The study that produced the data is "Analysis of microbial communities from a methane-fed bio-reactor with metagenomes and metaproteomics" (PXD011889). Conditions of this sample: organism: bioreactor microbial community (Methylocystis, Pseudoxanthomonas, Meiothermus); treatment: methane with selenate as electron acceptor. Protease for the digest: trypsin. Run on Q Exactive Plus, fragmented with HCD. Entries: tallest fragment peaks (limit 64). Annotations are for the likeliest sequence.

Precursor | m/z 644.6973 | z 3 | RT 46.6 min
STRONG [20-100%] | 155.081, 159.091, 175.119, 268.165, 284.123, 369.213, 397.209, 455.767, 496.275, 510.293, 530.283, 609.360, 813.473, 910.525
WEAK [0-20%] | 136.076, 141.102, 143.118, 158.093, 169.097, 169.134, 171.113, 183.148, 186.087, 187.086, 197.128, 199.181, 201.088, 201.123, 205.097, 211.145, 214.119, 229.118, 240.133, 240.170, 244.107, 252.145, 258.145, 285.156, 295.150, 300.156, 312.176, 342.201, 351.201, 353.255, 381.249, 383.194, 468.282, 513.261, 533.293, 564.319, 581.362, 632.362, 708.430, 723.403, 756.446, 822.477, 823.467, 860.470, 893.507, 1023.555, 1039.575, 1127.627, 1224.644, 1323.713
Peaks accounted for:
y1+: 175.12
y2+: 312.18
y4+: 530.28
y6+: 756.45
y7+: 813.47
y8+: 910.53
y8++: 455.77
y9+: 1039.58
y11+: 1224.64
y12+: 1323.71
b2+: 197.13
b3+: 268.17
b4+: 383.19
b5+: 496.28
b6+: 609.36
b7+: 708.43
b8+: 822.48
b9+: 893.51
y1-NH3+: 158.09
y2-NH3+: 295.15
y4-NH3+: 513.26
a2+: 169.13
a3+: 240.17
a5+: 468.28
a6+: 581.36
int PA-CO: 141.10
int GL-CO: 143.12
int PG: 155.08
int PA: 169.10
int GL: 171.11
int NA: 186.09
int AE: 201.09
int DI-CO: 201.12
int VN: 214.12
int DI: 229.12
int PAD: 284.12
int VNA: 285.16
int ADI: 300.16
int DII: 342.20
int PGLI: 381.25
int PADI: 397.21
int PADII: 510.29
Likeliest peptide: VPADIIVNAEPGLIFAHR
Confidence in the match: 0.98
Close rivals: none
Theoretical neutral mass: 1931.0629 Da; Cleavages seen: 14 of 17; Precursor neutral mass: 1931.070 Da; Order not fixed by the main ion series: V1-P2, F15-A16